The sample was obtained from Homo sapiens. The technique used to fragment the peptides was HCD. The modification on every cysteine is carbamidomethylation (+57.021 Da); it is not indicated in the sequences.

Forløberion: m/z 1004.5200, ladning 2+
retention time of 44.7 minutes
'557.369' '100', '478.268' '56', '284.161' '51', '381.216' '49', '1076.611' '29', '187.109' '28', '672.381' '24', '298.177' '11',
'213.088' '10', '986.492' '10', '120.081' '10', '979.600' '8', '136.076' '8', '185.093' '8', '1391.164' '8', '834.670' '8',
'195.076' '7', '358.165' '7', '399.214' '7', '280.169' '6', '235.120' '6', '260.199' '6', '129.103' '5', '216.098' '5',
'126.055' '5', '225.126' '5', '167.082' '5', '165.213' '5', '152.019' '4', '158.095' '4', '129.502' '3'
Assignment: ALDEVTSSQ(deam)PPPLPPPPPPA [0.85]
Calculated mass: 2007.0201 Da
Intensity explained: 49%
Source protein: Drebrin (DBN1, Q16643)
Protein's organism: Homo sapiens
Stretches of unproven order: A1-Q9, P10-L13, P19-A20
Assigned peaks:
187.109,y2 +PA
284.161,y3 +P
381.216,y4 +P
478.268,y5 +P
672.381,y7 +PP
1076.611,y11
358.165,int LDE